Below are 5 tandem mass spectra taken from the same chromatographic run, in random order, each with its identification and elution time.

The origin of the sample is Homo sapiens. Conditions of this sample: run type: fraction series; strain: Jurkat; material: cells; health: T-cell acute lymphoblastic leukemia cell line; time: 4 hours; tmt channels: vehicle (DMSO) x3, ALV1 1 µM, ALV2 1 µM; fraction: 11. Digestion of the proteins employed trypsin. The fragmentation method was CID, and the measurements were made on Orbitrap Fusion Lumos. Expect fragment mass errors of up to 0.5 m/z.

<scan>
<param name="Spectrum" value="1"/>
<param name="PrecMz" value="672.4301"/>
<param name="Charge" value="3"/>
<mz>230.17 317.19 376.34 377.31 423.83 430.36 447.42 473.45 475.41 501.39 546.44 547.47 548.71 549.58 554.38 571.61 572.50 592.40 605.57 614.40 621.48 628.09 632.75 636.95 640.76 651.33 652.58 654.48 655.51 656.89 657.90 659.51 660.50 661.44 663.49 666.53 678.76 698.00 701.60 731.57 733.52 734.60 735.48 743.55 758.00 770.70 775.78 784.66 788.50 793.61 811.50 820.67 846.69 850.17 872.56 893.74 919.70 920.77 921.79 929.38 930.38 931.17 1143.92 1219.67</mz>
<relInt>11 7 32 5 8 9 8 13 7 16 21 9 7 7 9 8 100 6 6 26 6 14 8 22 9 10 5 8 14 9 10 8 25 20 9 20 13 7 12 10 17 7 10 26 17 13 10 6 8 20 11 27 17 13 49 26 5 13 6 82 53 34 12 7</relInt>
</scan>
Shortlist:
#1 (+229.16)-SLALEEPTVIK(+229.16)K(+229.16) - high
Fragment matches: {"y1": 376.34, "y2": 733.52, "y3": 846.69, "y3^2": 423.83, "y6": 1143.92, "y6^2": 572.50, "y7^2": 636.95, "y8^2": 701.60, "y9^2": 758.00, "y10^2": 793.61, "y11^2": 850.17, "b1": 317.19, "b2": 430.36, "b3": 501.39, "b4": 614.40, "b5": 743.55, "b6": 872.56, "b11^2": 820.67, "y7-18^2": 628.09, "y10-18^2": 784.66, "a3 or y4^2": 473.45, "p-18^3": 666.53, "y1 iso1": 377.31, "y2 iso1": 734.60}
RT (min): 106.5

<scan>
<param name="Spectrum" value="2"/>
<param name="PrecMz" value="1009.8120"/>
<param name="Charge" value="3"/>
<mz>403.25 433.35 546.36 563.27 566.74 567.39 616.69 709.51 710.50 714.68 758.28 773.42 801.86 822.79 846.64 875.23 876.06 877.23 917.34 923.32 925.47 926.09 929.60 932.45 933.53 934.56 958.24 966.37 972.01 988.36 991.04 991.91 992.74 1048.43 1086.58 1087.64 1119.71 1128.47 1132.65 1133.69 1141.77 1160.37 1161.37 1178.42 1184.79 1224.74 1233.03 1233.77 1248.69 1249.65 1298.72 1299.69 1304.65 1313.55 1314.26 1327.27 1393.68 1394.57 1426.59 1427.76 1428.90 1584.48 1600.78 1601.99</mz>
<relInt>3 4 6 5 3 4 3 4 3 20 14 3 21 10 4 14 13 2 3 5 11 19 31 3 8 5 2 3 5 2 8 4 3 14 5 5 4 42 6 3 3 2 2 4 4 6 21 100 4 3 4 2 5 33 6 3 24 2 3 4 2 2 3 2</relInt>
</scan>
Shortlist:
#1 NQC(+57.02)C(+57.02)PIC(+57.02)NMTFSSPVVAQSHYLGK(+229.16) - high
Fragment matches: {"y2": 433.35, "y3": 546.36, "y4": 709.51, "y5": 846.64, "y8": 1132.65, "y11": 1427.76, "y11^2": 714.68, "y12^2": 758.28, "y13^2": 801.86, "y14^2": 875.23, "y15^2": 925.47, "y16^2": 991.04, "y18^2": 1128.47, "y19^2": 1184.79, "y20^3": 822.79, "y21^2": 1313.55, "y22^3": 929.60, "b3": 403.25, "b4": 563.27, "b6": 773.42, "b9": 1178.42, "b11": 1426.59, "b13": 1600.78, "b9-17": 1161.37, "y17^2 or b18^2": 1048.43, "y8 iso1": 1133.69, "y11 iso1": 1428.90}
RT (min): 134.1

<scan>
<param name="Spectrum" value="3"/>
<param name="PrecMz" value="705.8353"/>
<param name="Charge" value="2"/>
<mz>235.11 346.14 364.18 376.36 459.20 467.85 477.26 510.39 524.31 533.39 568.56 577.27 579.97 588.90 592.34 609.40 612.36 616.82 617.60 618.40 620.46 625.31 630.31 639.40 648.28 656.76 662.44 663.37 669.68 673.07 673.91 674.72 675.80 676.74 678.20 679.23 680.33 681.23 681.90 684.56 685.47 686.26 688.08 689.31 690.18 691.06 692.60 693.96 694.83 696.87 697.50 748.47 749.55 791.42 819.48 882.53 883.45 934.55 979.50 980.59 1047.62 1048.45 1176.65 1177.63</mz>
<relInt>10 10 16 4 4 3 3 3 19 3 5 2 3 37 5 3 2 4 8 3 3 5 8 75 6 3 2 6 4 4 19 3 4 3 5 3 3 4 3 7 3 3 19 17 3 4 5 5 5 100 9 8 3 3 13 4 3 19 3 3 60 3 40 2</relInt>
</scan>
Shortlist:
#1 (+229.16)-MATSQADIETD - high
Fragment matches: {"y2": 235.11, "y3": 364.18, "y4": 477.26, "y6": 663.37, "y7": 791.42, "y9": 979.50, "b3": 533.39, "b4": 620.46, "b5": 748.47, "b6": 819.48, "b7": 934.55, "b8": 1047.62, "b9": 1176.65, "y3-18": 346.14, "y4-18": 459.20, "p-18^2": 696.87, "b5 iso1": 749.55, "b8 iso1": 1048.45, "b9 iso1": 1177.63}
RT (min): 40.2

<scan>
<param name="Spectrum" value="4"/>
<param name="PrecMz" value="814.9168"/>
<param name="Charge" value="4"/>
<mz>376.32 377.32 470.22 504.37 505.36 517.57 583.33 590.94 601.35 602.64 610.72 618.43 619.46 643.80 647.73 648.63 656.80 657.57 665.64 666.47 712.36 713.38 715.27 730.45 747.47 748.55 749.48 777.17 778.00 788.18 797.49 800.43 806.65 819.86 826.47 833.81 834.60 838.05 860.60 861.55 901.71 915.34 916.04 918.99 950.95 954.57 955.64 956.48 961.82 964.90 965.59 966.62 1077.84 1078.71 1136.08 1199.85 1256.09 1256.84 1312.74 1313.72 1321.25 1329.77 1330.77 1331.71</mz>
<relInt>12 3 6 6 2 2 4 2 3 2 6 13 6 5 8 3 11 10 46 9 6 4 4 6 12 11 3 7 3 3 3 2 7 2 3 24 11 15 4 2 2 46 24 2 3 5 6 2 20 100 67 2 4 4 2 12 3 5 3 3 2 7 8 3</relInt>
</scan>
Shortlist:
#1 (+229.16)-VTSTDHYFLSDGLYVPEDQLENQK(+229.16) - high
Fragment matches: {"y1": 376.32, "y2": 504.37, "y4": 747.47, "y5": 860.60, "y9": 1329.77, "y9^2": 665.64, "b13^2": 833.81, "b14^2": 915.34, "b15^2": 964.90, "y4-17": 730.45, "y9-17": 1312.74, "y3 or b4": 618.43, "y1 iso1": 377.32, "y2 iso1": 505.36, "y5 iso1": 861.55, "y9-17 iso1": 1313.72}
RT (min): 157.4

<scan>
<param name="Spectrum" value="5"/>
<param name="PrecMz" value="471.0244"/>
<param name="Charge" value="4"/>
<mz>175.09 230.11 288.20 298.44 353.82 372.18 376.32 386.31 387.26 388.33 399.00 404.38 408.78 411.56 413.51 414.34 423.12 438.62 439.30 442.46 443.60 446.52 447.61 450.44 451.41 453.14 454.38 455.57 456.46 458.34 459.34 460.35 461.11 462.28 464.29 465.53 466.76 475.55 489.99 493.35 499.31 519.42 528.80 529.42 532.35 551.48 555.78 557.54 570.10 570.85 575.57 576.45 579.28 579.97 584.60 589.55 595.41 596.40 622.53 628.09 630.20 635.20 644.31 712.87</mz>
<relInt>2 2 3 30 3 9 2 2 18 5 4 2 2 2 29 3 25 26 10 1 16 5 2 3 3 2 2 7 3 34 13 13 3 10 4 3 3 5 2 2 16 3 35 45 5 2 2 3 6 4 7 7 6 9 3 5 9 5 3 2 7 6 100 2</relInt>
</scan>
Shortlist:
#1 (+229.16)-AWK(+229.16)PDTEHAVIR - high
Fragment matches: {"y1": 175.09, "y2": 288.20, "y3": 387.26, "y4": 458.34, "y5": 595.41, "y5^2": 298.44, "y7^2": 413.51, "y9^2": 519.42, "b3^2": 423.12, "b5^2": 528.80, "b7^2": 644.31, "b9^3": 499.31, "y3 iso1": 388.33}
RT (min): 43.2